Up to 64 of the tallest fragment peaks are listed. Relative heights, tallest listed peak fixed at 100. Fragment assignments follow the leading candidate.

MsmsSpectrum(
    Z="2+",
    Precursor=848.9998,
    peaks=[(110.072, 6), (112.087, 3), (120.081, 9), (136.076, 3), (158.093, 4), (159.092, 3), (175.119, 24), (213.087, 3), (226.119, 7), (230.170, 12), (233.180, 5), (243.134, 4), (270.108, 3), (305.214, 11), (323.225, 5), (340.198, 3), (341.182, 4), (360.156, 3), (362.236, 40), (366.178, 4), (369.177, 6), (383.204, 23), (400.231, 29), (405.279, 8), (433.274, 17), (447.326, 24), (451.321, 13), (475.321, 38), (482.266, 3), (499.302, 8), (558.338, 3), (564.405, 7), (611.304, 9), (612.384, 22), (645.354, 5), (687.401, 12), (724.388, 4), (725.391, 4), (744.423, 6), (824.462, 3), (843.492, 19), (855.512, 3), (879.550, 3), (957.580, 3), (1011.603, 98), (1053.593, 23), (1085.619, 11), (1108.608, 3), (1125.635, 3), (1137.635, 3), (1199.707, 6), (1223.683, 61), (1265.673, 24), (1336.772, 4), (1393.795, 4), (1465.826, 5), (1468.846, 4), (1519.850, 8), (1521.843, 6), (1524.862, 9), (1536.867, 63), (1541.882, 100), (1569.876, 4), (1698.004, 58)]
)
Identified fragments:
y1: 175.119
y3: 400.231
y4: 499.302
y5: 612.384
y10: 1125.635
b1: 362.236
b2: 475.321
b4: 687.401
b5: 744.423
b6: 843.492
b8: 1085.619
y1-NH3: 158.093
y3-NH3: 383.204
y10-NH3: 1108.608
a2: 447.326
int(PDG): 270.108
int(PDGV): 369.177
int(PDGVL): 482.266
int(PDGVLE): 611.304
Imm-R-NH3: 112.087
intact tag: 305.214
Sequence: [TMTpro]-GIPDGVLELVPQR, probability 99%
Mods: a TMTpro tag on the N-terminus | Formula: C70[13C]7H130N18[15N]2O22 | Calculated mass: 1695.9844 Da | Share of listed intensity explained: 32% | From protein: Basement membrane-specific heparan sulfate proteoglycan core protein (HSPG2, P98160) | Residues: 490-502 | Observed mass: 1695.985 Da | Cleavage: one end was not made by the enzyme

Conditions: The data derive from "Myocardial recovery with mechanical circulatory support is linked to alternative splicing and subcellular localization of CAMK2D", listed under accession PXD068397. The sample under study is from Homo sapiens. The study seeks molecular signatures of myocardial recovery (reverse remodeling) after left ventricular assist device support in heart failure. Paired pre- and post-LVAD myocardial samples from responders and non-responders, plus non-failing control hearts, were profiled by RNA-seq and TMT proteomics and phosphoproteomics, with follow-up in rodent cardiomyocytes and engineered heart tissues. Protease: trypsin. Instrument: Q Exactive HF-X. The peak lists were processed by MaxQuant, which moves fragments of known charge to their 1+ m/z.